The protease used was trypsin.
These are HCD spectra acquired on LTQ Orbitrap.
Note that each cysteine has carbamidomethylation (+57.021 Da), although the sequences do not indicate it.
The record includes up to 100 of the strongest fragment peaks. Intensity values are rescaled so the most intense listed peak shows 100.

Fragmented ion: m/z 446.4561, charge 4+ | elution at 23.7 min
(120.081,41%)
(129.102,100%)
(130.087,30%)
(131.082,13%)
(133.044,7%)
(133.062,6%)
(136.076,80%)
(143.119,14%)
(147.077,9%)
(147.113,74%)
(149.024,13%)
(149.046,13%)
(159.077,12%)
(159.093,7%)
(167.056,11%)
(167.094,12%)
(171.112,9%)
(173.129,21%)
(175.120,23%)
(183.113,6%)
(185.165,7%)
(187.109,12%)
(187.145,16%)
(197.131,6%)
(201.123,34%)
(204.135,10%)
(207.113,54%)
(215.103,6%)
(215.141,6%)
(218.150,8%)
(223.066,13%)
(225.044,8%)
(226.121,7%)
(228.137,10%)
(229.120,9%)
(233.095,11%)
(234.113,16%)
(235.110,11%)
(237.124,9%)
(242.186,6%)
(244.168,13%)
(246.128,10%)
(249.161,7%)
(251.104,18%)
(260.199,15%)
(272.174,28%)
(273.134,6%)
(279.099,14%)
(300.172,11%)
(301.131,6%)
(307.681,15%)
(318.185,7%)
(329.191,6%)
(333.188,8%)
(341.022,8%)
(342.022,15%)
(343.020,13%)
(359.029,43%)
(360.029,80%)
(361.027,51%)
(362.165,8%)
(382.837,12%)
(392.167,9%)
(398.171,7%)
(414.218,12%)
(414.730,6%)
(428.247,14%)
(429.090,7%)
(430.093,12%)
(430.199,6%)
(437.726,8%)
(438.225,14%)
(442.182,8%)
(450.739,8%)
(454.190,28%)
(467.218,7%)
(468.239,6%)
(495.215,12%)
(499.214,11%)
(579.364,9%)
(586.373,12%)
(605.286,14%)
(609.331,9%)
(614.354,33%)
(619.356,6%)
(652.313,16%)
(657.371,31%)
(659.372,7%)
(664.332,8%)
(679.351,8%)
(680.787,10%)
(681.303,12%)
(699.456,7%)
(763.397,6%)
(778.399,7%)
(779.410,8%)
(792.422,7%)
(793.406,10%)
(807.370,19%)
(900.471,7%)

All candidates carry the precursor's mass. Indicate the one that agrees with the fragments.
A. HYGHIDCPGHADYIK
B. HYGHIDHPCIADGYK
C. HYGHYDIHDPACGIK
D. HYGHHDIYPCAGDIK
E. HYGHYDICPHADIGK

Answer: A
Matched b and y ions stand at 13 for A, 5 for B, 5 for C, 5 for D and 5 for E.

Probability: 0.99
Marked peaks: 129.102 (y1-H2O), 130.087 (y1-NH3), 133.044 (imm(C(cam))), 136.076 (imm(Y)), 147.113 (y1), 242.186 (y2-H2O), 260.199 (y2), 273.134 (a2), 301.131 (b2), 362.165 (b6^2), 392.167 (b10^3), 430.199 (y11^3), 442.182 (b7^2), 450.739 (y8^2), 454.190 (b12^3), 467.218 (a4), 495.215 (b4), 609.331 (y5), 680.787 (b12^2), 900.471 (y8)